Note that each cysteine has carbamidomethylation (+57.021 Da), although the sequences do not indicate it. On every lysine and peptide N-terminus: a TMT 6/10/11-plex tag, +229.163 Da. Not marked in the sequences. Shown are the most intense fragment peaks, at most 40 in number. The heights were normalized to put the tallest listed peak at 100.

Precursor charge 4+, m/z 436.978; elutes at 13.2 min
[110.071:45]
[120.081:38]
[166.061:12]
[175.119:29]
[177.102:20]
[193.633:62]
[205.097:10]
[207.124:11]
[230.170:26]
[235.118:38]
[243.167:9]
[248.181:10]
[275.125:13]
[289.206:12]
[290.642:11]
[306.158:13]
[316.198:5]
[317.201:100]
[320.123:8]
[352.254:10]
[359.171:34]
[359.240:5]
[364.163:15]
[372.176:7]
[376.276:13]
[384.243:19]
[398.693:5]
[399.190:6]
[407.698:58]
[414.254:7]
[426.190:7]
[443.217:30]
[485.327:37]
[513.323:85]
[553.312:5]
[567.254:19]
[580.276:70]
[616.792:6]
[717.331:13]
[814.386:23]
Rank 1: SPVVGFDPHHHMR (confidence 99%)
Modifications: only the fixed ones
Explained intensity: 81%
Backbone bonds with an ion: 10 of 12
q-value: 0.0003
Order taken from the database: G5-D7
Labelled peaks: {"175.12": "y1 +R", "306.16": "y2 +M", "443.22": "y3 +H", "580.28": "y4 +H", "290.64": "y4 2+", "717.33": "y5 +H", "359.17": "y5 2+", "814.39": "y6 +P", "407.70": "y6 2+", "567.25": "y9 2+ +GFD", "616.79": "y10 2+ +V", "317.20": "b1 +S", "414.25": "b2 +P", "513.32": "b3 +V", "426.19": "y3-NH3", "289.21": "a1", "485.33": "a3", "177.10": "internal GF-CO", "205.10": "internal GF", "207.12": "internal PH-CO", "235.12": "internal PH", "275.13": "internal HH", "320.12": "internal GFD", "372.18": "internal PHH", "110.07": "immonium H", "120.08": "immonium F", "230.17": "tag ion"}

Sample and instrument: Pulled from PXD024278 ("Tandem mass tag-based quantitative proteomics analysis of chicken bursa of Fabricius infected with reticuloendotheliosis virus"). Species sampled: Gallus gallus. Protease for the digest: trypsin. These are HCD spectra acquired on Q Exactive Plus.